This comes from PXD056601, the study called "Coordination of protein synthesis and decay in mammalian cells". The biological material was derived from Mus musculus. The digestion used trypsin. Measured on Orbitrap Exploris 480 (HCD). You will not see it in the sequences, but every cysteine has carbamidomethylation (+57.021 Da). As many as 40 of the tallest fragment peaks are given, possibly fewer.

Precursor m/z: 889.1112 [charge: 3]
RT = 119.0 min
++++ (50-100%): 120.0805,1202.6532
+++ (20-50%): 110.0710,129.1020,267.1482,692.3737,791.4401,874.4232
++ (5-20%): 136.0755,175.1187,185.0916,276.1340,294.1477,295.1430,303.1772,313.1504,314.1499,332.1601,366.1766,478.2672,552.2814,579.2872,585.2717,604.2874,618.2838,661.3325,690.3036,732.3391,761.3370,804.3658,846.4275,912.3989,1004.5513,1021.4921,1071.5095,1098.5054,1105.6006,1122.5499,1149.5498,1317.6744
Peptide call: FFKEHDFFHLDPTNVVLFEQR (99%)
Modified residues: none | Theoretical neutral mass: 2664.3125 Da | Precursor mass error: -0.3 ppm | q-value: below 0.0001 | Taxon: Mus musculus | Precursor neutral mass: 2664.312 Da | Order not shown by the fragments: K3-E4, H5-D6, N14-V15, F18-E19
Assignments: 110.07 is imm(H), 120.08 is imm(F), 175.12 is y(1), 267.15 is a(2), 295.14 is b(2), 303.18 is y(2), 313.15 is internal-PTN, 366.18 is internal-HLD, 552.28 is b(4), 579.29 is y(4), 618.28 is b(9)^2, 692.37 is y(5), 732.34 is b(11)^2, 791.44 is y(6), 804.37 is b(6), 1004.55 is y(8), 1098.51 is b(8), 1105.60 is y(9), 1202.65 is y(10), 1317.67 is y(11)
Probably mixed in: FRCPEALFQPSFLGMESCGIHETTFNSIM(+15.99)K [z=4] - 294.15 is y(2), 690.30 is b(5), 761.34 is b(6), 874.42 is b(7), 1021.49 is b(8), 1149.55 is b(9)